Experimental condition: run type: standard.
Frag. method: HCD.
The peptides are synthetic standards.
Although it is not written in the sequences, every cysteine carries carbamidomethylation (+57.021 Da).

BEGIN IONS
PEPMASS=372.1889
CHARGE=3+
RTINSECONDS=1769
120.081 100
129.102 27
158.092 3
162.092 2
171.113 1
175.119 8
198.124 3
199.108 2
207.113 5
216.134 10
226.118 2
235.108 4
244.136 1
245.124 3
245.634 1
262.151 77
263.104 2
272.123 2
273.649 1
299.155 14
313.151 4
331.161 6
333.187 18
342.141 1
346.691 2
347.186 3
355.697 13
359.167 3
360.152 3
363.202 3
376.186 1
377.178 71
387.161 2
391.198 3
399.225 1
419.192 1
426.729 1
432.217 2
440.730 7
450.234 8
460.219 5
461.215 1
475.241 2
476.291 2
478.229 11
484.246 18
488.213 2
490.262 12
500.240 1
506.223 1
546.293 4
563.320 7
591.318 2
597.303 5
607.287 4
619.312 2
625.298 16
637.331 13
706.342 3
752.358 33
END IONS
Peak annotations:
175.119: y1
262.151: y2
377.178: y3
490.262: y4
245.634: y4++
637.331: y5
752.358: y6
440.730: y7++
484.246: y8++
235.108: b2
363.202: b3
478.229: b4
625.298: b5
313.151: b5++
158.092: y1-NH3
245.124: y2-NH3
359.167: y3-H2O
360.152: y3-NH3
432.217: y7-NH3++
475.241: y8-H2O++
460.219: b4-H2O
607.287: b5-H2O
207.113: a2
450.234: a4
597.303: a5
198.124: int(SK-H2O)
216.134: int(SK)
263.104: int(DF)
331.161: int(SKD)
376.186: int(DFL)
391.198: int(KDF)
120.081: imm F
Assignment: FSKDFLDSR, probability 99%
PTMs: none; Elemental formula: C50H75N13O16; Intensity explained: 79%; Backbone bonds with an ion: 8 of 8; Neutral mass: 1113.545 Da; Order not shown by the fragments: none